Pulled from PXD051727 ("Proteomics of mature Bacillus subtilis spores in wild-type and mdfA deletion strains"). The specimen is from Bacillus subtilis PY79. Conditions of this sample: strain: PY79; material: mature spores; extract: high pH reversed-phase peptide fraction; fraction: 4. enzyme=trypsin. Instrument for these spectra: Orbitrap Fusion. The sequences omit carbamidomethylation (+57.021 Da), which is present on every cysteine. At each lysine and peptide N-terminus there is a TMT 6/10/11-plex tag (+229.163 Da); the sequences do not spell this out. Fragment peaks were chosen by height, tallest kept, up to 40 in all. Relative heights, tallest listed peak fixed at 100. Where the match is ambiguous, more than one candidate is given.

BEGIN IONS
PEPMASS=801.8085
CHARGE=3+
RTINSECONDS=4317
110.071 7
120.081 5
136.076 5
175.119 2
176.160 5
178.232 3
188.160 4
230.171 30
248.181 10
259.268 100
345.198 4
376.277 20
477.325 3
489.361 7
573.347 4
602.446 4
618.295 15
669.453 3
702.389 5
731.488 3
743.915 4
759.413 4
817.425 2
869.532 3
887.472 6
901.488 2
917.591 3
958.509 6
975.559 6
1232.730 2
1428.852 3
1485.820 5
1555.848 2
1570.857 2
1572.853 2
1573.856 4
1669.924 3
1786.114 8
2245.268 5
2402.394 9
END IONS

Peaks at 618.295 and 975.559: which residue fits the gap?
The residue mass of lysine (K) with a TMT 6/10/11-plex tag is 357.258, which matches the gap of 357.264.

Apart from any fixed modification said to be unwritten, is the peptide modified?
Yes - deamidation on N4.

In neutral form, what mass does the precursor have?
Taking the proton mass 1.00728 off the m/z and then multiplying by 3 gives 2402.404 Da.

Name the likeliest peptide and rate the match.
{"DTGN(deam)KPVSLDSVELIK": "98%"}

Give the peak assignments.
376.277	y1
489.361	y2
602.446	y3
731.488	y4
917.591	y6
1232.730	y9
1428.852	y11
1786.114	y12
345.198	b1
618.295	b4
975.559	b5
743.915	b10^2
1573.856	b11
901.488	b13^2
1555.848	b11-H2O
230.171	tag ion